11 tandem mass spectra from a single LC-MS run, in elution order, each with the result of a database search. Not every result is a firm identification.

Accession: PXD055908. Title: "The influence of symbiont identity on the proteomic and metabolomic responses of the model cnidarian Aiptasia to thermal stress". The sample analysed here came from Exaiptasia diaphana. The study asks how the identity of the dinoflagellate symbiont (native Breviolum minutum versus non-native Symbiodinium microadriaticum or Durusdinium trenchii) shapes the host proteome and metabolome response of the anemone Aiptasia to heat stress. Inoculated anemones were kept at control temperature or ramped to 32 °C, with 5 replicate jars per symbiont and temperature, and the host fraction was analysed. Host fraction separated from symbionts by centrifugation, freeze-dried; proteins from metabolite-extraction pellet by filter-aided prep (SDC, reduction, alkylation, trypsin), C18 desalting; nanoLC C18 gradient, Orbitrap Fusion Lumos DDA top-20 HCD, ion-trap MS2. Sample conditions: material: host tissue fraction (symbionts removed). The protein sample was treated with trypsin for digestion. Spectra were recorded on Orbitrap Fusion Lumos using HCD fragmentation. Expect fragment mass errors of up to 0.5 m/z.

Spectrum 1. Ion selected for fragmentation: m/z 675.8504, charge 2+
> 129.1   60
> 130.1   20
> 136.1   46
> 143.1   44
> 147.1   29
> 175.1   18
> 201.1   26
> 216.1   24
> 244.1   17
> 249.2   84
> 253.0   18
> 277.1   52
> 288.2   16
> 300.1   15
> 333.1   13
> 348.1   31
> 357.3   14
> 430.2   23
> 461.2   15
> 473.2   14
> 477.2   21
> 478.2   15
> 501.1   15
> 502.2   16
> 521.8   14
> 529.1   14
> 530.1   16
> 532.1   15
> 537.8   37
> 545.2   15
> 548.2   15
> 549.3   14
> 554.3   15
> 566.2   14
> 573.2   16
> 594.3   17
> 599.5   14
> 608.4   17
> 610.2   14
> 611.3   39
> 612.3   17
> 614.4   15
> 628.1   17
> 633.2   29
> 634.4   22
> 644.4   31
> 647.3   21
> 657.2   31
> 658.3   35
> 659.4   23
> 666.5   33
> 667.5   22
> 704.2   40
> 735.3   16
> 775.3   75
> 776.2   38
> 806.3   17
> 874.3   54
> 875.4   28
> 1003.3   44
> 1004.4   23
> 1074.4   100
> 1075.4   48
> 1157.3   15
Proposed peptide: YLAEVAAGDE(+57.02)KK - 60%; alternatively YLAEVAAGDEK(+57.02)K - 10%
The site of the modification is ambiguous.
Ion assignments for the leading candidate: y1 147.1, a2 249.2, b2 277.1, b3 348.1, y3 461.2, b4 477.2, y9^2+ 502.2, y10^2+ 537.8, a5 548.2, y5 633.2, b6 647.3, precursor-H2O^2+ 666.5, y6 704.2, y7 775.3, y7 isotope 776.2, y8 874.3, y8 isotope 875.4, y9 1003.3, y9 isotope 1004.4, y10 1074.4, y10 isotope 1075.4

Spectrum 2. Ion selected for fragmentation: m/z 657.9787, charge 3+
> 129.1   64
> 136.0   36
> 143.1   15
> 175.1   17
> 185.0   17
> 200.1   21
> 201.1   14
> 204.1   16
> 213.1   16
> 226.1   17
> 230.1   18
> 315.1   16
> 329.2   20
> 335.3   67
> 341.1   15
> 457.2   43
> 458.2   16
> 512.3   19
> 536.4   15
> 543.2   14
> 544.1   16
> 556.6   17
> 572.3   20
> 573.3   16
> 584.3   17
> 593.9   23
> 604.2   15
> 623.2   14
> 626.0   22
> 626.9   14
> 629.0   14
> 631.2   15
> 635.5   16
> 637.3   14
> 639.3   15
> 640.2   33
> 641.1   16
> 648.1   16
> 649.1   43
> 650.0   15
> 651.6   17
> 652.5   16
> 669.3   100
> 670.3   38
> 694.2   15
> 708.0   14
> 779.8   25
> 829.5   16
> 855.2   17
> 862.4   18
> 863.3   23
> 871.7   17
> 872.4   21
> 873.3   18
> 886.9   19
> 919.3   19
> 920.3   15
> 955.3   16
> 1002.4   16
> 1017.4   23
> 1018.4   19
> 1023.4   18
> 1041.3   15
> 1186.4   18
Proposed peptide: DNGDGTH(+57.02)TVSYVPDKPGR - 60%; alternatively DNGD(+57.02)GTHTVSYVPDKPGR - 10%
The site of the modification is ambiguous.
Ion assignments for the leading candidate: Imm-Y 136.0, y1 175.1, b2 230.1, y3 329.2, y6^2+ 335.3, y4 457.2, y4 isotope 458.2, b10-H2O^2+ 512.3, b6-NH3 543.2, y5 572.3, y6 669.3, y6 isotope 670.3, b8 855.2, y16^2+ 872.4, b10-H2O 1023.4

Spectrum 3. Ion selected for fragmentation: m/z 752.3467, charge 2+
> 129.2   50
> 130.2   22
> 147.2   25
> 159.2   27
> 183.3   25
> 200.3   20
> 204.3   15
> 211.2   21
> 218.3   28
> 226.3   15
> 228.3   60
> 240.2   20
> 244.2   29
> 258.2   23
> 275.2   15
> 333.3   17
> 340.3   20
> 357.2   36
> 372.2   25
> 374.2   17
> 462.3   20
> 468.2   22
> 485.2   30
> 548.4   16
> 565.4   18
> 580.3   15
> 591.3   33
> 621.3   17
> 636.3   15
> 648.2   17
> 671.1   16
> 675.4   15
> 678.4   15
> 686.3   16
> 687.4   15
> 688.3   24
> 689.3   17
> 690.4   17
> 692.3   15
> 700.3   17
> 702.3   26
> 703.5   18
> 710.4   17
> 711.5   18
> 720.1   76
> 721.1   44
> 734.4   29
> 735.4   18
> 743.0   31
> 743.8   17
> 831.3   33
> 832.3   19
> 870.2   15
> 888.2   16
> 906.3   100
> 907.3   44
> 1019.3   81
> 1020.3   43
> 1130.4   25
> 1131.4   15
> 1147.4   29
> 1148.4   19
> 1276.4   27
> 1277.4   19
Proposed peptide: LNEQIE(+57.02)EEEDAK - 70%
Ion assignments: y1-H2O 129.2, y1 147.2, a2 or y2-H2O 200.3, b2-NH3 211.2, y2 218.3, b2 228.3, y3 333.3, b3-NH3 340.3, b3 357.2, y4 462.3, b4-NH3 468.2, b4 485.2, b5-H2O 580.3, y5 591.3, y6-H2O 702.3, y6 720.1, y6 isotope 721.1, precursor-H2O^2+ 743.0, y7 906.3, y7 isotope 907.3, y8 1019.3, y8 isotope 1020.3, y9 1147.4, y9 isotope 1148.4, y10 1276.4, y10 isotope 1277.4

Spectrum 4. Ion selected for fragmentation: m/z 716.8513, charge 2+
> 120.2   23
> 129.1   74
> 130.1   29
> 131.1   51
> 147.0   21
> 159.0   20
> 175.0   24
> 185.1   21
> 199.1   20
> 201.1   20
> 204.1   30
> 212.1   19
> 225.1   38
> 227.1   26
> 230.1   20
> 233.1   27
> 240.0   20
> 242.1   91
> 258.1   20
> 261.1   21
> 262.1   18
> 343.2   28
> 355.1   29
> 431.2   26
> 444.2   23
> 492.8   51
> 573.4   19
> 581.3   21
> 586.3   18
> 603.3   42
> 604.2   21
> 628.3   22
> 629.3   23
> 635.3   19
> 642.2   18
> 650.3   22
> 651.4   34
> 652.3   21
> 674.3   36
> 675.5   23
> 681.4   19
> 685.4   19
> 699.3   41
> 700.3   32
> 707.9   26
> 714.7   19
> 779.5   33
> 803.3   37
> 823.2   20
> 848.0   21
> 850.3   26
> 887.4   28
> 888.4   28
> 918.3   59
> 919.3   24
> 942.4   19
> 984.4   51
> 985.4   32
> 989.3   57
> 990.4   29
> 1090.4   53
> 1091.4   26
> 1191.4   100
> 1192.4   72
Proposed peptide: LQTTADEAGD(+57.02)NLK - 40%
Ion assignments: y1-H2O 129.1, y1 147.0, b2-NH3 225.1, b2 or y2-H2O 242.1, b3 343.2, b4 444.2, y5-NH3 586.3, y5 603.3, y5 isotope 604.2, y6 674.3, precursor-H2O^2+ 707.9, y7 803.3, b9 887.4, y8 918.3, y8 isotope 919.3, y9 989.3, y9 isotope 990.4, y10 1090.4, y10 isotope 1091.4, y11 1191.4, y11 isotope 1192.4

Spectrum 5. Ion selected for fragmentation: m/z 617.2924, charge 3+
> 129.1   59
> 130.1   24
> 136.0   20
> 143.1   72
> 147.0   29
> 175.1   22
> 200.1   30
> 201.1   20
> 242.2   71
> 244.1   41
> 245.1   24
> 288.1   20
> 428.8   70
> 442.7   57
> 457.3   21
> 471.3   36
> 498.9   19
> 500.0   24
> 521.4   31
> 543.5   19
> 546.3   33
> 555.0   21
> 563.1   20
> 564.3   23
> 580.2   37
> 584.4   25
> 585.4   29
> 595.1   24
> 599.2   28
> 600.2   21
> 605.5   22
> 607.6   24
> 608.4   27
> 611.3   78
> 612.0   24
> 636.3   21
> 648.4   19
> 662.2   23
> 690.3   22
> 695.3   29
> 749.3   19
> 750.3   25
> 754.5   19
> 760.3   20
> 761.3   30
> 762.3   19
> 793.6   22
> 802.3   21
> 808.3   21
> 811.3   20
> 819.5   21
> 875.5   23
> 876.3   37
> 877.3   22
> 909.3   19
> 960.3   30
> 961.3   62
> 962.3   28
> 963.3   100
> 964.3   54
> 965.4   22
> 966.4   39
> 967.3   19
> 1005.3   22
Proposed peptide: VFDRDGH(+57.02)GTIDSGNFR - 50%; alternatively VFD(+57.02)RDGHGTIDSGNFR - 10%; alternatively VFDRD(+57.02)GHGTIDSGNFR - 10%; alternatively (+57.02)-VFDRDGHGTIDSGNFR - 5%
The site of the modification is ambiguous.
Ion assignments for the leading candidate: y1 175.1, b7^2+ 442.7, b8^2+ 471.3, b9^2+ 521.4, y5-NH3 563.1, y5 580.2, y15^3+ 584.4, precursor-H2O^3+ 611.3, b11^2+ 636.3, b6 690.3, y6 695.3, y14^2+ 802.3, y7 808.3, y15^2+ 876.3, y8 909.3, y9 966.4, y9 isotope 967.3

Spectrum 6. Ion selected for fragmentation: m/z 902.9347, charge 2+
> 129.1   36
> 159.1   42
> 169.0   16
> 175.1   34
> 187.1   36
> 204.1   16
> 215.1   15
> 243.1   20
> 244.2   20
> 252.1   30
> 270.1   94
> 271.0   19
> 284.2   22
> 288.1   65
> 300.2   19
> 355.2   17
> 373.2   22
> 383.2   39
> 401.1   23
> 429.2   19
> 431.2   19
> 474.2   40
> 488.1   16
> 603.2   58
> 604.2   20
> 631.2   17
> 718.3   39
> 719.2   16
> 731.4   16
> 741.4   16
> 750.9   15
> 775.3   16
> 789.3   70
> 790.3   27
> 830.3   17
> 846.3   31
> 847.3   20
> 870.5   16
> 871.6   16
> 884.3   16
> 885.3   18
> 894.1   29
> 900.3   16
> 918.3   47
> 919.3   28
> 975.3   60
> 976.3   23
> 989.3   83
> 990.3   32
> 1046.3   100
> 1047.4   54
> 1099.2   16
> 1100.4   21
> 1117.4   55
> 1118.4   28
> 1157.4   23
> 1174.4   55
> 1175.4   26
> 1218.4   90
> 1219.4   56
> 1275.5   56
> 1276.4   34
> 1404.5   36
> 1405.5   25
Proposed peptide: VSTLETQAE(+57.02)ADEGEIR - 45%; alternatively VSTLE(+57.02)TQAEADEGEIR - 15%; alternatively VSTLETQAEAD(+57.02)EGEIR - 10%
The site of the modification is ambiguous.
Ion assignments for the leading candidate: a2 159.1, b2-H2O 169.0, y1 175.1, b2 187.1, b3-H2O or y2-H2O 270.1, y2 288.1, a4 373.2, b4-H2O 383.2, b4 401.1, y4 474.2, y8^2+ 488.1, y5 603.2, y5 isotope 604.2, b6 631.2, y6 718.3, y6 isotope 719.2, a7 731.4, b7-H2O 741.4, y7 789.3, y7 isotope 790.3, b8 830.3, precursor-H2O^2+ 894.1, y8 975.3, y8 isotope 976.3, y9 1046.3, y9 isotope 1047.4, y10-NH3 1157.4, y10 1174.4, y10 isotope 1175.4, y11 1275.5, y11 isotope 1276.4, y12 1404.5, y12 isotope 1405.5

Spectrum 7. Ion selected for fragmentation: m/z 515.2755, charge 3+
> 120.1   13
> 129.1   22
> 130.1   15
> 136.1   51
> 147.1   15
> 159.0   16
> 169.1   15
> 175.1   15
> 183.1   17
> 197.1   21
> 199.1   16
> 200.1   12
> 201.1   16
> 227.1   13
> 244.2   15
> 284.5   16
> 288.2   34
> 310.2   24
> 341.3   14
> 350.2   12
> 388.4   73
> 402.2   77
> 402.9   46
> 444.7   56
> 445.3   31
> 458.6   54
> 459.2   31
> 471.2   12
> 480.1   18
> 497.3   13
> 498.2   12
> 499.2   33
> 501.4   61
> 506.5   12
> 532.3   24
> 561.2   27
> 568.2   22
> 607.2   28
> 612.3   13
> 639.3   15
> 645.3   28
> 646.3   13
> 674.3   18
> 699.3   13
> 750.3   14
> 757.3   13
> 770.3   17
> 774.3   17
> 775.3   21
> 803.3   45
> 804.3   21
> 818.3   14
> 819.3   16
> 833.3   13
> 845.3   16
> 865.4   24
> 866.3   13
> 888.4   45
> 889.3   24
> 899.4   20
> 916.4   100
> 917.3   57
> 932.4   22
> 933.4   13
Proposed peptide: RVGE(+57.02)LSAELEDLR - 40%; alternatively (+57.02)-RVGELSAELEDLR - 30%
The site of the modification is ambiguous.
Ion assignments for the leading candidate: a1 129.1, y1 175.1, y2 288.2, b6-H2O^2+ 341.3, b6^2+ 350.2, a4 471.2, b4 499.2, y4 532.3, b5 612.3, y5 645.3, y5 isotope 646.3, b6 699.3, y6-NH3 757.3, y6 774.3, y7 845.3, b8 899.4, y8 932.4, y8 isotope 933.4

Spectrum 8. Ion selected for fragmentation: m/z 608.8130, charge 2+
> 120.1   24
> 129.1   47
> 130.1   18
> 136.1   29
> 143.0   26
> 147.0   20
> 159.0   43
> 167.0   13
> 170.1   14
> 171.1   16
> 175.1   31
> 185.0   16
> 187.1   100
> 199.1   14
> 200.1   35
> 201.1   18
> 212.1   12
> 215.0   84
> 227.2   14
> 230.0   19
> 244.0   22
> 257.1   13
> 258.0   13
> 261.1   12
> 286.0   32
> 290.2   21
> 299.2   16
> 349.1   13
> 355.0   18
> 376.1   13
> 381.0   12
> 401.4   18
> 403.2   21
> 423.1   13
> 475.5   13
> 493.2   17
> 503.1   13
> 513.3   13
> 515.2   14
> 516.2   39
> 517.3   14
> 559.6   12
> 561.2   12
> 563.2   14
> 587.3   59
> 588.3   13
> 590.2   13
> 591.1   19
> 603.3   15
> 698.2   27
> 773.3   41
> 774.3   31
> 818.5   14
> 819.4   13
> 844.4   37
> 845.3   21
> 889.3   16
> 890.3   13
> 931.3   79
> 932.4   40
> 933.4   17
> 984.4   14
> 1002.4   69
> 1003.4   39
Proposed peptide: DVASAE(+57.02)ALIDR - 90%
Calculated monoisotopic mass: 1215.6095 Da | Taxon: Exaiptasia diaphana
Ion assignments: y1 175.1, a2 187.1, b2 215.0, b3 286.0, y2 290.2, b4-H2O 355.0, y3 403.2, y4 516.2, y4 isotope 517.3, y5 587.3, y5 isotope 588.3, y6 773.3, y7 844.4, y7 isotope 845.3, y8 931.3, y8 isotope 932.4, y9 1002.4, y9 isotope 1003.4

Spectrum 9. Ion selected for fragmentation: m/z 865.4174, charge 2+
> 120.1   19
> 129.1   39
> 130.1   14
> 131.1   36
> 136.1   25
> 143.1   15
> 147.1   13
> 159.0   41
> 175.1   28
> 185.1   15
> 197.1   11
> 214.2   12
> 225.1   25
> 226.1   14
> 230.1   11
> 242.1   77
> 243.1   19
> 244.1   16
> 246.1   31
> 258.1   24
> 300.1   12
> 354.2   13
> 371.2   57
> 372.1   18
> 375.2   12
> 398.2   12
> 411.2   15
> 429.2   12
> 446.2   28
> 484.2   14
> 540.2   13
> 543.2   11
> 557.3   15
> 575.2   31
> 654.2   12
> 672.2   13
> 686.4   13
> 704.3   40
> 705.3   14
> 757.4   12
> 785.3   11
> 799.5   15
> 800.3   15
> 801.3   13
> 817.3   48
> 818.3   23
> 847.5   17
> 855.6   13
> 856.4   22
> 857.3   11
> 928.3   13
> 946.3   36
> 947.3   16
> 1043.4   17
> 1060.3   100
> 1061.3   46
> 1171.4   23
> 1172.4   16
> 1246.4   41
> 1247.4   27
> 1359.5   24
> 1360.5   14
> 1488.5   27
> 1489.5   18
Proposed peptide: LQELE(+57.02)NELEEAEAR - 75%
Ion assignments: y1 175.1, a2 214.2, b2-NH3 225.1, b2 242.1, y2 246.1, b3-NH3 354.2, b3 371.2, b3 isotope 372.1, y3 375.2, y4-NH3 429.2, y4 446.2, b4 484.2, y5-H2O 557.3, y5 575.2, y6 704.3, y6 isotope 705.3, y7 817.3, y7 isotope 818.3, precursor-H2O^2+ 856.4, y8-H2O 928.3, y8 946.3, y8 isotope 947.3, y9-NH3 1043.4, y9 1060.3, y9 isotope 1061.3, y10 1246.4, y10 isotope 1247.4, y11 1359.5, y11 isotope 1360.5, y12 1488.5, y12 isotope 1489.5

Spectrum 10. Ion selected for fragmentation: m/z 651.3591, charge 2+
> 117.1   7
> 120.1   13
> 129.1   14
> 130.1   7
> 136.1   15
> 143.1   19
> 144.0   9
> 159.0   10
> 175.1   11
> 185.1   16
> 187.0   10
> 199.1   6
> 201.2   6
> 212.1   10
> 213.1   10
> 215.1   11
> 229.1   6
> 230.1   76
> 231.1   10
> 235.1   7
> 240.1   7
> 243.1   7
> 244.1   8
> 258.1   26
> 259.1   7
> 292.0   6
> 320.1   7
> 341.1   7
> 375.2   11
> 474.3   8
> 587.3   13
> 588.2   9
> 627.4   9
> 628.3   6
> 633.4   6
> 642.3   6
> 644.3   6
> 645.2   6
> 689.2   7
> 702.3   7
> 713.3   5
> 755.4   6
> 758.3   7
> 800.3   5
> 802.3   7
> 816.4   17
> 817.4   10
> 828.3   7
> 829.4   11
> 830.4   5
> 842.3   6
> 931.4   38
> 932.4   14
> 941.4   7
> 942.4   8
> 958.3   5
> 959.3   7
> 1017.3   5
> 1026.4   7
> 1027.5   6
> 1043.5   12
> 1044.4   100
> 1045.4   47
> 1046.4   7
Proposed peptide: (+57.02)-SILDNDLVSLR - 60%
Ion assignments: a1 117.1, y1 175.1, a2 230.1, b2-H2O 240.1, b2 258.1, y3 375.2, y4 474.3, y5 587.3, precursor-H2O^2+ 642.3, y6 702.3, a7 800.3, y7 816.4, y7 isotope 817.4, b7 828.3, y8 931.4, y8 isotope 932.4, y9-H2O 1026.4, y9 1044.4, y9 isotope 1045.4

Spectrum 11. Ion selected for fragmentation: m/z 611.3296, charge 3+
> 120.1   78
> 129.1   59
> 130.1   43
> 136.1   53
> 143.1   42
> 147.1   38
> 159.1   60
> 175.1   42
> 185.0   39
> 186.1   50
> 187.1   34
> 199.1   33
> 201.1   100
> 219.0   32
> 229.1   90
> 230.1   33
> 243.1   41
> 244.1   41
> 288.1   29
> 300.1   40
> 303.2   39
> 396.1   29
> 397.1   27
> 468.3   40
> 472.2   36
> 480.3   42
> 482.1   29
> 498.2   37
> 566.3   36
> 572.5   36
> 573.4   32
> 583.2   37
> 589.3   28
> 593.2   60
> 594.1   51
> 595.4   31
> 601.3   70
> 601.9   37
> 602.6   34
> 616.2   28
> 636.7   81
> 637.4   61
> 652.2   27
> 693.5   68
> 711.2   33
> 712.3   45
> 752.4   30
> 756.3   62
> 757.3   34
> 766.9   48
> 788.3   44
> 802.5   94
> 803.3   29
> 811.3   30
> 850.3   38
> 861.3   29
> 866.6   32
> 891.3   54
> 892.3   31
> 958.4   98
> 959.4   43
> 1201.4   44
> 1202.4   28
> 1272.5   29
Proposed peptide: VEAFIAGWGLD(+57.02)EALKR - 65%; alternatively VEAFIAGWGLDE(+57.02)ALKR - 10%
The site of the modification is ambiguous.
Ion assignments for the leading candidate: Imm-F 120.1, Imm-W 159.1, y1 175.1, a2 201.1, b2 229.1, b3 300.1, y2 303.2, y10^2+ 601.3, y5 616.2, y11^2+ 636.7, y12^2+ 693.5, y13^2+ 766.9, y6 788.3, y14^2+ 802.5, y8 958.4, y8 isotope 959.4, y10 1201.4, y10 isotope 1202.4, y11 1272.5